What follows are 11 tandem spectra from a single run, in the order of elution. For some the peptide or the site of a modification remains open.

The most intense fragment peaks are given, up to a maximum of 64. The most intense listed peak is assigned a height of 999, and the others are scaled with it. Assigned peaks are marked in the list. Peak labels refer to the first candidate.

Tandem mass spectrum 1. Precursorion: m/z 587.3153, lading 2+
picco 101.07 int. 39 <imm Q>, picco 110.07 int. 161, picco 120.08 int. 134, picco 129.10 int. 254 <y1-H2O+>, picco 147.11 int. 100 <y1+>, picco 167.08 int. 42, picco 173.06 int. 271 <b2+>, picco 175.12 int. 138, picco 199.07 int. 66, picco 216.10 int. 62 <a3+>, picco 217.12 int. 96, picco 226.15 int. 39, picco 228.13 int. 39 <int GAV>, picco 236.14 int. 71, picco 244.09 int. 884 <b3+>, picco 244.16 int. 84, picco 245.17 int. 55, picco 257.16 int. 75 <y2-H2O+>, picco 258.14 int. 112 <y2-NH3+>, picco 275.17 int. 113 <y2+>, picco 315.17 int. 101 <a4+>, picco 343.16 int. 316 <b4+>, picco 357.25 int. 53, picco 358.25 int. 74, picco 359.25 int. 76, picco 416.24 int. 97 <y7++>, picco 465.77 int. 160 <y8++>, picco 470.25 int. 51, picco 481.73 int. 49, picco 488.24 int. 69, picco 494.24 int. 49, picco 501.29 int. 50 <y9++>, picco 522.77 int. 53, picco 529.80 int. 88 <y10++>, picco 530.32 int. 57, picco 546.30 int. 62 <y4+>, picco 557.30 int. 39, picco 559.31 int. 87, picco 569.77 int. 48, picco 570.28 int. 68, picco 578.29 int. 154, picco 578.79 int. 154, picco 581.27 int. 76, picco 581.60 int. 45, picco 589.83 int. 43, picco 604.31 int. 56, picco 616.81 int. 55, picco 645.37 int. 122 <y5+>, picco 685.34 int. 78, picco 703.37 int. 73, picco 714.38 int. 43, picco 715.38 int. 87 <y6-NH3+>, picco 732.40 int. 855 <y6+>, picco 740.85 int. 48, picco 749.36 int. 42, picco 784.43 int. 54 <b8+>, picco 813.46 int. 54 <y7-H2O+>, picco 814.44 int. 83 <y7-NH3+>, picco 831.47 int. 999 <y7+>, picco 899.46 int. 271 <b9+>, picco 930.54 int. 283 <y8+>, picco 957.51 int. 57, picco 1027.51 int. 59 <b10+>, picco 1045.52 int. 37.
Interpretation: DGAVVSVRDQK [firm]
Modified residues: none
Monoisotopic mass: 1172.6149 Da
Cleavages seen: 10 of 10
Order taken from the database: none

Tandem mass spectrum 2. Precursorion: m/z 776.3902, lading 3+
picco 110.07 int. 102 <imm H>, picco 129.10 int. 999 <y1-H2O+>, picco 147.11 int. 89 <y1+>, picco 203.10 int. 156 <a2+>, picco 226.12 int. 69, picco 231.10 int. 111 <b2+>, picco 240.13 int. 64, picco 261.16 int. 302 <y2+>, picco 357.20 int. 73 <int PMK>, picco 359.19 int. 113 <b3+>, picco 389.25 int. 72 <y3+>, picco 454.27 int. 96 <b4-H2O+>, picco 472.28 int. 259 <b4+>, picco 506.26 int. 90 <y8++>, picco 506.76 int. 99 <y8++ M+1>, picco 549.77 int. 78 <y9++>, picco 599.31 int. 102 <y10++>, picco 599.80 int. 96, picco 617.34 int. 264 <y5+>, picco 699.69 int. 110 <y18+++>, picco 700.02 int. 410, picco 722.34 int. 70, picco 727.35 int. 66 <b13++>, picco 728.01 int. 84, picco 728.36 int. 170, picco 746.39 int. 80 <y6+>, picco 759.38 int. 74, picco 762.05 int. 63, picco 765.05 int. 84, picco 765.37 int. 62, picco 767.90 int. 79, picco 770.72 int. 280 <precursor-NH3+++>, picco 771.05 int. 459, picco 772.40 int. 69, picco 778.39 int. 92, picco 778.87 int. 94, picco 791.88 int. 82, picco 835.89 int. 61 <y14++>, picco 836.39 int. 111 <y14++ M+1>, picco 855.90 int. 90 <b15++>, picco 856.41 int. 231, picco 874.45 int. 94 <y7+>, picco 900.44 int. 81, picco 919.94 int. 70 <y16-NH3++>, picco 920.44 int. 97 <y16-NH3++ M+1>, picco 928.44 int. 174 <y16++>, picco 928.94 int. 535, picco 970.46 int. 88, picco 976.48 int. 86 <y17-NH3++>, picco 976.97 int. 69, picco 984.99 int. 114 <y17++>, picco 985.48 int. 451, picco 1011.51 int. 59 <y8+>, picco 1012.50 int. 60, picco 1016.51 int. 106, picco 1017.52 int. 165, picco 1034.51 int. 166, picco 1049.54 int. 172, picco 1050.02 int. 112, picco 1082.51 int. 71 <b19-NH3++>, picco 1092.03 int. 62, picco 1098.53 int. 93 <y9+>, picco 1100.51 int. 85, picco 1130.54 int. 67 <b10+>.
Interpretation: TEKLGKDGWDVSHQEPMKNK [firm]
Modified residues: none
Monoisotopic mass: 2326.1376 Da
Cleavages seen: 13 of 19
Order taken from the database: T1-E2, G5-K6, D7-D10, P16-M17

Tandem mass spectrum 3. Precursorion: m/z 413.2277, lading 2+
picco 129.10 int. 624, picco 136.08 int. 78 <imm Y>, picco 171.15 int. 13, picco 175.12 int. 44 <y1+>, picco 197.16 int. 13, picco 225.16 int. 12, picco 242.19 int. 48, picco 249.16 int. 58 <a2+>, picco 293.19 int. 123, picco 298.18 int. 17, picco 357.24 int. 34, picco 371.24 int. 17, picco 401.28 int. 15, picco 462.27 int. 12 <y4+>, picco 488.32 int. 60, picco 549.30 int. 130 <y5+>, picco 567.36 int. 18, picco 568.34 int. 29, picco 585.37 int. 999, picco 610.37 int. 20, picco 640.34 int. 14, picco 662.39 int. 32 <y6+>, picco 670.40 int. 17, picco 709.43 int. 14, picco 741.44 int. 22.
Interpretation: YLSSSIR [good]
Modified residues: none
Monoisotopic mass: 824.4392 Da
Cleavages seen: 4 of 6
Order taken from the database: S4-I6
Likely also present: VVVRPASVVAGNKPVR/4 at m/z 412.76, with y3+ 371.24, y6+ 670.40, b7+ 709.43, y7+ 741.44

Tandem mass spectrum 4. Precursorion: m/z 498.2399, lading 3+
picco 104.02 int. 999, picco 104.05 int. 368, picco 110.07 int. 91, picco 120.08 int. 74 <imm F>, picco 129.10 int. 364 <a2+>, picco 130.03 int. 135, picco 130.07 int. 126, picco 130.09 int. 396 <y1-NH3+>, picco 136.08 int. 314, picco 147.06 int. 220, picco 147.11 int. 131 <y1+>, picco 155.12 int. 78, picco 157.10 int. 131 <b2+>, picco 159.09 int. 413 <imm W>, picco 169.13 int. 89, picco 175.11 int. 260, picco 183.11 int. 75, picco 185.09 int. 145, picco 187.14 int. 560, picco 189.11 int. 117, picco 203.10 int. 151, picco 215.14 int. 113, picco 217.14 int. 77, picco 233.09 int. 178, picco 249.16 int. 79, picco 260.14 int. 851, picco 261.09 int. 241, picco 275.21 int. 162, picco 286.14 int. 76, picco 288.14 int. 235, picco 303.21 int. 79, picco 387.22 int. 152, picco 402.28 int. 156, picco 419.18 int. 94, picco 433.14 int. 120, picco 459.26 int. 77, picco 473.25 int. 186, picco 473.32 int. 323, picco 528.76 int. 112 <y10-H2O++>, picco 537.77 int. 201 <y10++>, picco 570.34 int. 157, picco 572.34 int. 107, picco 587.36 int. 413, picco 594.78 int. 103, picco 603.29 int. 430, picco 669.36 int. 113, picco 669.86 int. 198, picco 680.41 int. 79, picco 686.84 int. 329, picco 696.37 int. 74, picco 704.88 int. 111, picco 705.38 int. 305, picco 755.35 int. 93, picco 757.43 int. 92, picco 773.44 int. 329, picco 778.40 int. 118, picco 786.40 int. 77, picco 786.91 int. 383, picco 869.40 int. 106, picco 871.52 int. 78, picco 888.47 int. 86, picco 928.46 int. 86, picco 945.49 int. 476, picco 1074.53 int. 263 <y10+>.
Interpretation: VGFDWADAQGALDK [tentative]

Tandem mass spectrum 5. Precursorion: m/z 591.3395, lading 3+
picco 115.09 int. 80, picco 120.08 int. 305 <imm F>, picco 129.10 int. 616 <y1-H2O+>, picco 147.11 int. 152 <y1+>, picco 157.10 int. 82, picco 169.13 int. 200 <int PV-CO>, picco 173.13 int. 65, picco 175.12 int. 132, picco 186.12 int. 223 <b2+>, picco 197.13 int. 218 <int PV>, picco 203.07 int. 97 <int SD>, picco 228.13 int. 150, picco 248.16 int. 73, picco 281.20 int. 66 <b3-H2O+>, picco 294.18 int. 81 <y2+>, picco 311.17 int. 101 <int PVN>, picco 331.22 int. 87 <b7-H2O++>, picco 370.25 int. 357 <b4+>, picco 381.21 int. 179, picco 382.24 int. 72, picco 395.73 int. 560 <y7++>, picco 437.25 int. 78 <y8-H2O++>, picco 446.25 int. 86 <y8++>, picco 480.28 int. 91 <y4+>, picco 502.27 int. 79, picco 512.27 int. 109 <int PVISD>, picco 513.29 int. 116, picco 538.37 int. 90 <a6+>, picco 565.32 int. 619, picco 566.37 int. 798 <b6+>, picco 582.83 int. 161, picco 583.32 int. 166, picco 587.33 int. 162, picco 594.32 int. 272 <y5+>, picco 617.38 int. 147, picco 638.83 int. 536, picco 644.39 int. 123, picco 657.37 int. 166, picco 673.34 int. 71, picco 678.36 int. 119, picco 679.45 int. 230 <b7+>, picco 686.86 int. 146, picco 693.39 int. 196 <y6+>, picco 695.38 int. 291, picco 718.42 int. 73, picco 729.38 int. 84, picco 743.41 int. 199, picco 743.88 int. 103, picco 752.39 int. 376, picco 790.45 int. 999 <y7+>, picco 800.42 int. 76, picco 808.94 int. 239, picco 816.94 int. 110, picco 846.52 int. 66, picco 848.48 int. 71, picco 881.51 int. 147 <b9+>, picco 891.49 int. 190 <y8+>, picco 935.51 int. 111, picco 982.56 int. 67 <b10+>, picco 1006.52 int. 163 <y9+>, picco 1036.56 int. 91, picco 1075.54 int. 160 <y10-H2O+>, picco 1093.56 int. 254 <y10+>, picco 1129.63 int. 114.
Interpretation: GKIAPVISDTPVNVSFK [firm]
Modified residues: none
Monoisotopic mass: 1770.9880 Da
Cleavages seen: 12 of 16
Order taken from the database: G1-K2, I3-A4, P5-V6, V14-S15

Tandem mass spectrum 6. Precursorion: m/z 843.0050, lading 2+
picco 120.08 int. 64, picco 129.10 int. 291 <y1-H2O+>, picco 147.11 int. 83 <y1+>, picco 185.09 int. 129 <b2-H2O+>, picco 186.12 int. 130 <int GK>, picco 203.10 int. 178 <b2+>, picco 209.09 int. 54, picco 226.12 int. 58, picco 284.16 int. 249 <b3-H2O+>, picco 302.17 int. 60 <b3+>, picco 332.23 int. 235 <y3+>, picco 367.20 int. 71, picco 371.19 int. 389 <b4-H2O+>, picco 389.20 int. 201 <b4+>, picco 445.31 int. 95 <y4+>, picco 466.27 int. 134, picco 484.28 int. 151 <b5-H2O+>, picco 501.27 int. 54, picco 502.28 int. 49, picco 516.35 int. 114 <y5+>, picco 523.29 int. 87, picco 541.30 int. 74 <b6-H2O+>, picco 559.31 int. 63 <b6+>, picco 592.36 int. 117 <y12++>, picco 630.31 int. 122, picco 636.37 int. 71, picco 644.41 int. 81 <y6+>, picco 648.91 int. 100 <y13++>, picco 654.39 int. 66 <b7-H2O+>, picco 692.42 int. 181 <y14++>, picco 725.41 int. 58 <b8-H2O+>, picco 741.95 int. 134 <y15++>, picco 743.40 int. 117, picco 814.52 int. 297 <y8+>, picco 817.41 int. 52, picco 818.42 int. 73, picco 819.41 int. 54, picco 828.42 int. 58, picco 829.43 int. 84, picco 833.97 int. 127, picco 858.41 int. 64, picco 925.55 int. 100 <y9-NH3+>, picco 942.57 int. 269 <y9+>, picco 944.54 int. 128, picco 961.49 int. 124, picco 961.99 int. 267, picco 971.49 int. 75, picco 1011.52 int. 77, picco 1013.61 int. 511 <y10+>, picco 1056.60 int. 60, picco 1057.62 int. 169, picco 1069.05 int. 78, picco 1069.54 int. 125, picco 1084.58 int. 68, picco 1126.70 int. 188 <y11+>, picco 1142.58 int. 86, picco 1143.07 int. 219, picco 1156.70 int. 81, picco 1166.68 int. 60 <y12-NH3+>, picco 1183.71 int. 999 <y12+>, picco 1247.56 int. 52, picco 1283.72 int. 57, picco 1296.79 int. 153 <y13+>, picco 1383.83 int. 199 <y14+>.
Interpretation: TTVSIGLAQGLQAIGKK [firm]
Modified residues: none
Monoisotopic mass: 1683.9883 Da
Cleavages seen: 13 of 16
Order taken from the database: G10-L11, G15-K16
Likely also present: TGEDKVIAAVDKALEK/2 at m/z 843.96, with b6+ 630.31, b7+ 743.40, y9+ 944.54, y10+ 1057.62, y11+ 1156.70

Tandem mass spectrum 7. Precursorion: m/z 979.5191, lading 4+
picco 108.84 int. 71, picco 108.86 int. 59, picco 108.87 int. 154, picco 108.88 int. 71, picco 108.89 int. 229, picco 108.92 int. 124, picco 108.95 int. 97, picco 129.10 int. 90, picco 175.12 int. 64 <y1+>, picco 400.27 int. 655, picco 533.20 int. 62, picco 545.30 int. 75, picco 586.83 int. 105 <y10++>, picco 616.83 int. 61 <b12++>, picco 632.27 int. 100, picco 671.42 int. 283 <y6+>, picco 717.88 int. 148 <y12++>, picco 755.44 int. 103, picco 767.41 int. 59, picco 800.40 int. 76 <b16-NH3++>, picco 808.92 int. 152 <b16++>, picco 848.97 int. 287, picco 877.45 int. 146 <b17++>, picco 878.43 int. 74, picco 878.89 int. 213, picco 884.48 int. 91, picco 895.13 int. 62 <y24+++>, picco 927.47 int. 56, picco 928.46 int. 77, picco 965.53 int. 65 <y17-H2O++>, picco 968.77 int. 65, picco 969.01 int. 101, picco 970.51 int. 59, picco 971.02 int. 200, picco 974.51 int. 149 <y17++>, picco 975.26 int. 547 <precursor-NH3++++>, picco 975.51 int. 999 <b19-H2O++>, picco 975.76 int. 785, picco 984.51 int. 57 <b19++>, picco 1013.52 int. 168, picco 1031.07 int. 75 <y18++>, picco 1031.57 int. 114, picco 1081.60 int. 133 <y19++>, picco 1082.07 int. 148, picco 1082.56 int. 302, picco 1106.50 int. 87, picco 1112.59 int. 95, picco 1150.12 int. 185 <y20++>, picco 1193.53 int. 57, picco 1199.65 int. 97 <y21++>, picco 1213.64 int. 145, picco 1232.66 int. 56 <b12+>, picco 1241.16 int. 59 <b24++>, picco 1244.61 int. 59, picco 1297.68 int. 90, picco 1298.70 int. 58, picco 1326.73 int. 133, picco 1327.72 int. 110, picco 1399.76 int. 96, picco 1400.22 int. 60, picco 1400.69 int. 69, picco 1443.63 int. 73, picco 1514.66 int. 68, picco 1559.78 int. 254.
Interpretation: GGSRPHANVLKDNGNVHTLTAILDFDRMVDGKPTLR [good]
Modified residues: none
Monoisotopic mass: 3914.0333 Da
Cleavages seen: 10 of 35
Order taken from the database: G1-D12, N13-N15, T20-D24, F25-D26, R27-D30, G31-L35

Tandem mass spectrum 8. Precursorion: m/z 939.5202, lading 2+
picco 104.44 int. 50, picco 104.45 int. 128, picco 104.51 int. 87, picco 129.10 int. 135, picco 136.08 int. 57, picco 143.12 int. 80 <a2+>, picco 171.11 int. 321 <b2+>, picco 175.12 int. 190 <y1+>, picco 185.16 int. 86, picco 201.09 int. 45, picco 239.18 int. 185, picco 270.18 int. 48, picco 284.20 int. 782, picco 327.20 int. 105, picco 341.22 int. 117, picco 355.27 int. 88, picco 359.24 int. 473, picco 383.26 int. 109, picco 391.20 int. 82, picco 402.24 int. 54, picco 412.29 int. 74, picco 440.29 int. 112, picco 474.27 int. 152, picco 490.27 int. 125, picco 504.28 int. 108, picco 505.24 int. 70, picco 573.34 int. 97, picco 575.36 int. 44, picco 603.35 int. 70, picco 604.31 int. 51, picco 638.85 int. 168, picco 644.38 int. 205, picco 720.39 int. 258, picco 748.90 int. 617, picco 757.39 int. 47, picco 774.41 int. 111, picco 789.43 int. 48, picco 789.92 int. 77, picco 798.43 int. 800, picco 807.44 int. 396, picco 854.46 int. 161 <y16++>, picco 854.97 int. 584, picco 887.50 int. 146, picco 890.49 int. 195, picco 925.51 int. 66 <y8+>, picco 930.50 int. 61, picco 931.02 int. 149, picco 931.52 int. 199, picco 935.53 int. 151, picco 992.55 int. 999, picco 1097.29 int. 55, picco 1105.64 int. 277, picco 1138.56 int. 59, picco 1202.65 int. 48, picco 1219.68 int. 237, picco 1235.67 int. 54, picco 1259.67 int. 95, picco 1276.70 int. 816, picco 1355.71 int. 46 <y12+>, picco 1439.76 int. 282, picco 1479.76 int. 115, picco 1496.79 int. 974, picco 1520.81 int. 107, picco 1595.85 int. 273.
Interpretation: VAPAALDAMIEKVGLSHR [tentative]

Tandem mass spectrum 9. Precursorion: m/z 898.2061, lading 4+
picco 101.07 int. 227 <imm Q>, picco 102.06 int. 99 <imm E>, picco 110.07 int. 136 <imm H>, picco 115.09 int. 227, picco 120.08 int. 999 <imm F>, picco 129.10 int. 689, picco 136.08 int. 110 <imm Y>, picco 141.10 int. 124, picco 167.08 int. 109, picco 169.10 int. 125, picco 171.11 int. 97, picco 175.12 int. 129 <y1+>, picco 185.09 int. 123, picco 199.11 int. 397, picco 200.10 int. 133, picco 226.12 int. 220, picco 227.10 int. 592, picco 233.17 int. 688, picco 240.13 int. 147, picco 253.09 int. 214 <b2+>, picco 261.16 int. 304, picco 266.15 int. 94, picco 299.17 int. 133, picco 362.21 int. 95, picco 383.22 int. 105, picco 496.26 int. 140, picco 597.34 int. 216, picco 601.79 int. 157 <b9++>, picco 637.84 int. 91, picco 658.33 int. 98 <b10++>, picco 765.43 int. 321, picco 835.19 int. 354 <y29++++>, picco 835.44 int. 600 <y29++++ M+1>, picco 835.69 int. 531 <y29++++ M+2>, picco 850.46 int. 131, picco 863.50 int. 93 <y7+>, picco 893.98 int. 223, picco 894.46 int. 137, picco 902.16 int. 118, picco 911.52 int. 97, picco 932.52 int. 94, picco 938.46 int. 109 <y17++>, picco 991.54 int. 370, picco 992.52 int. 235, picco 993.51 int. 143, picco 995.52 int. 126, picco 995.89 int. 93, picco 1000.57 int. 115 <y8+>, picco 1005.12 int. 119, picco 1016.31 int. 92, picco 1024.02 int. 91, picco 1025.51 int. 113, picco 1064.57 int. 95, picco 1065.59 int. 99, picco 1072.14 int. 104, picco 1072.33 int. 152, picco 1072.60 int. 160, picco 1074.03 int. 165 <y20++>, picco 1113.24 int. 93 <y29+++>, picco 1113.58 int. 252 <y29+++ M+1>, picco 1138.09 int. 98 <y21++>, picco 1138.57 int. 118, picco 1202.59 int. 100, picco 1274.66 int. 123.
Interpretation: HDPRYLQEYIKTGINMAQSAASDHDFTVLIR [good]
Modified residues: none
Monoisotopic mass: 3588.7784 Da
Cleavages seen: 8 of 30
Order taken from the database: H1-D2, P3-Y9, T12-I14, N15-D23, D25-I30

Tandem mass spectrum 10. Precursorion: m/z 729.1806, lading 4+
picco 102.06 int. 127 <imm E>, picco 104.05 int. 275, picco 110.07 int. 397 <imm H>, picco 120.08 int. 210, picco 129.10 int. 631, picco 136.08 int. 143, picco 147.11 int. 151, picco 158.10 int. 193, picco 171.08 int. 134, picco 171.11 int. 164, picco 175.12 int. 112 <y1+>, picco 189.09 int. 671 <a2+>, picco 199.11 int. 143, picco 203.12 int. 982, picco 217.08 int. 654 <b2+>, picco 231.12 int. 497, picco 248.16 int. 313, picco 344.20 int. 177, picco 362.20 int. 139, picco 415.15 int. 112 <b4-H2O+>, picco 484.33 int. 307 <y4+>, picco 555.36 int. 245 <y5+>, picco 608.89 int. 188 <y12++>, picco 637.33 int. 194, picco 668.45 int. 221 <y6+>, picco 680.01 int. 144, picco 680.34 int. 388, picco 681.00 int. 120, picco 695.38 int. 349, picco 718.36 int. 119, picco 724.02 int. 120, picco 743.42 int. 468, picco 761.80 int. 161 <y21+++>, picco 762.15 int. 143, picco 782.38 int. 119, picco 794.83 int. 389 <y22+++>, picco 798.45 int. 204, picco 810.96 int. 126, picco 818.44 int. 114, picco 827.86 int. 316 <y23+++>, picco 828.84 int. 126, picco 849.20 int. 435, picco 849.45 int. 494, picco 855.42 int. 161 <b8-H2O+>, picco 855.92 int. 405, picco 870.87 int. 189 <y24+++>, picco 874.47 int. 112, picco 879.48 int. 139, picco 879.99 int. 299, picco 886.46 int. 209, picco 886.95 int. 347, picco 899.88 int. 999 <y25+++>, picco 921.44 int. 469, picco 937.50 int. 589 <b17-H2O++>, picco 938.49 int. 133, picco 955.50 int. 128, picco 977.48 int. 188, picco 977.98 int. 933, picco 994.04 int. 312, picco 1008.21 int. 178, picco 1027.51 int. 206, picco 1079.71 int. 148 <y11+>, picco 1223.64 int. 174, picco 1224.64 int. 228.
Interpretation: SESEVVELVARELKKHGGLALLAPLVR [good]
Modified residues: none
Monoisotopic mass: 2912.6811 Da
Cleavages seen: 11 of 26
Order taken from the database: S1-E2, E7-K15, G17-L21, P24-V26

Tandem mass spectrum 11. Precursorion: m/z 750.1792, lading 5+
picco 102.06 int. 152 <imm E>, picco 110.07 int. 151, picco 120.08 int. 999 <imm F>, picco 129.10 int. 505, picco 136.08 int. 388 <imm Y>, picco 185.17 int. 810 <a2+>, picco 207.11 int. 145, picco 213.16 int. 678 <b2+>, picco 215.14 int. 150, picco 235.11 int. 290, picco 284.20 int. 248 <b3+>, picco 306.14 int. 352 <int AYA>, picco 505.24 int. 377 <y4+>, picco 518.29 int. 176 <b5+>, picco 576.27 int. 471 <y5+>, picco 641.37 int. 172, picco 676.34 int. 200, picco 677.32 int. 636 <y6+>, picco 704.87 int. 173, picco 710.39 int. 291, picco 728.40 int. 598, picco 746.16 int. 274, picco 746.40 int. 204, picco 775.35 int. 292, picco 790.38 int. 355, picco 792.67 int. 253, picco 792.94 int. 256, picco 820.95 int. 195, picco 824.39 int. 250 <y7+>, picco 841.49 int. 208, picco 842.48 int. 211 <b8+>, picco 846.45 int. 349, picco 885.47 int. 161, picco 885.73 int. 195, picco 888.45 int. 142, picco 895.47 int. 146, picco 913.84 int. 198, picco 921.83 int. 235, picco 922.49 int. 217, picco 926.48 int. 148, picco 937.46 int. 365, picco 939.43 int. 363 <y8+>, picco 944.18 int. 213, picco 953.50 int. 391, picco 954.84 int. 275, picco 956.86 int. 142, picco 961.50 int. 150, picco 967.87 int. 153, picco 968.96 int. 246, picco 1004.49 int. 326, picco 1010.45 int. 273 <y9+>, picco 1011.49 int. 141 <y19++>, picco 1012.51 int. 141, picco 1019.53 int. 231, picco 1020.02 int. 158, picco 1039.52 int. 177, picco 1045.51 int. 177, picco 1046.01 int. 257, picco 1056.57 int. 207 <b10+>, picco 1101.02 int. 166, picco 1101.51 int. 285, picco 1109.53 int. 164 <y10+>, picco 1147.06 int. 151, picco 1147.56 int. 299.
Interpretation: LVAYALPNVDATRPEDLGKDAIEDAVADFTANESR [good]
Modified residues: none
Monoisotopic mass: 3745.8435 Da
Cleavages seen: 13 of 34
Order taken from the database: L1-V2, Y4-A5, L6-N8, V9-D10, A11-D16, L17-A25, N32-R35

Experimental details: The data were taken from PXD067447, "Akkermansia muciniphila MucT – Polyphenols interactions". Organism of origin: Akkermansia muciniphila ATCC BAA-835. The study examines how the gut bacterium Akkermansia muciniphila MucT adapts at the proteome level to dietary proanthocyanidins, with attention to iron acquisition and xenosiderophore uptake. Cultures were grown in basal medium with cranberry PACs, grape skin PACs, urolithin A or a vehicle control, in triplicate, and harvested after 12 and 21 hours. Proteins were subjected to digestion with trypsin. MS/MS on Orbitrap Exploris 480, fragmentation by HCD.